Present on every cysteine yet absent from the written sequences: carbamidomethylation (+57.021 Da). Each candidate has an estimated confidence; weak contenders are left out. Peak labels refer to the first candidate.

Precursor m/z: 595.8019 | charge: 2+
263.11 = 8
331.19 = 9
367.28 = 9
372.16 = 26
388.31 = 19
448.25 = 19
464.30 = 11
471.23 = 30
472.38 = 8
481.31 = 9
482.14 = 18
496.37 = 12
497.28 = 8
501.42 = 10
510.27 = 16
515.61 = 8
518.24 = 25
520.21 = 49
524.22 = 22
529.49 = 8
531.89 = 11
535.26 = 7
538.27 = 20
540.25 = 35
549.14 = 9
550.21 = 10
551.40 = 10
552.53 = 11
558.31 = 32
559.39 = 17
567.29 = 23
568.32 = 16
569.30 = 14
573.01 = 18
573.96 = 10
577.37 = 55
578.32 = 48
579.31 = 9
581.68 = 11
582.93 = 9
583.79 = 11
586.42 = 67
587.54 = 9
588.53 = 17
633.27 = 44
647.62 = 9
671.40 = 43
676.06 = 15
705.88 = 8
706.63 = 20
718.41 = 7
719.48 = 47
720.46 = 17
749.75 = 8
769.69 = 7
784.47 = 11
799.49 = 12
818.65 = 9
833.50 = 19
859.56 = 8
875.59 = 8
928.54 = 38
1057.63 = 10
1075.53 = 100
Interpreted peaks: 263.11 -> y2+, 520.21 -> y4+, 633.27 -> y5+, 833.50 -> y7+, 558.31 -> b5+, 671.40 -> b6+, 799.49 -> b7+, 928.54 -> b8+, 540.25 -> b5-H2O+, 1057.63 -> b9-H2O+ or y9-H2O+, 1075.53 -> y9+ or b9+, 586.42 -> precursor-H2O++
Match: DLESIIQEFP - 0.80; LDESIIQEFP - 0.20
Two adjacent residues could be the other way round.
Neutral mass: 1189.589 Da

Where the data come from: organism=Bacillus subtilis subsp. subtilis str. 168. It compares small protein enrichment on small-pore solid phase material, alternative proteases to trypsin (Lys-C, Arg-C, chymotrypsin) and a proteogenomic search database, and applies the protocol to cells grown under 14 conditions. Sample details: strain: 168 trp+; material: cells (intracellular proteins); extract: Lys-C digest; method: LTQ Orbitrap Elite, CID. The protease here was trypsin. The fragmentation method was CID. Fragment masses are of low resolution, good to about 0.5 m/z.